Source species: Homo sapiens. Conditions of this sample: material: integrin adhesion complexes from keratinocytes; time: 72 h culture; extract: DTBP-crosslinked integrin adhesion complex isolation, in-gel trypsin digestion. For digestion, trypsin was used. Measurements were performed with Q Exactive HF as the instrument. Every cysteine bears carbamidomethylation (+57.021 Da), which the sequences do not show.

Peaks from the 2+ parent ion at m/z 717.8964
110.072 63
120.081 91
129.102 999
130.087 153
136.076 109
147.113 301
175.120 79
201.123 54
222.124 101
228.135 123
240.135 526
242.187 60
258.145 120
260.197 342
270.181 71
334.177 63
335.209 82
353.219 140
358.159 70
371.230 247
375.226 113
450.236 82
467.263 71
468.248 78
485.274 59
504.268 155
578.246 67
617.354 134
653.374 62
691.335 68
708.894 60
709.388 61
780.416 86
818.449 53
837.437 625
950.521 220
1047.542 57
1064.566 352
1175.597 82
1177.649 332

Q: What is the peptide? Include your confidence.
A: EKLNIGYIEDLK 0.99

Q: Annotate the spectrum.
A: 129.10 = y1-H2O | 130.09 = y1-NH3 | 136.08 = imm. Y | 147.11 = y1 | 228.14 = int LN | 240.14 = b2-H2O | 242.19 = y2-H2O | 258.15 = b2 | 260.20 = y2 | 334.18 = int IGY | 353.22 = b3-H2O | 358.16 = int IED | 371.23 = b3 | 375.23 = y3 | 467.26 = b4-H2O | 468.25 = b4-NH3 | 485.27 = b4 | 504.27 = y4 | 617.35 = y5 | 653.37 = y11++ | 708.89 = parent-H2O++ | 709.39 = parent-NH3++ | 780.42 = y6 | 818.45 = b7 | 837.44 = y7 | 950.52 = y8 | 1047.54 = y9-NH3 | 1064.57 = y9 | 1175.60 = b10 | 1177.65 = y10

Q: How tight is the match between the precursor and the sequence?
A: Error +1.2 ppm vs. calculated m/z 717.8956.

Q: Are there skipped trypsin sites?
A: After K2; 1 in total.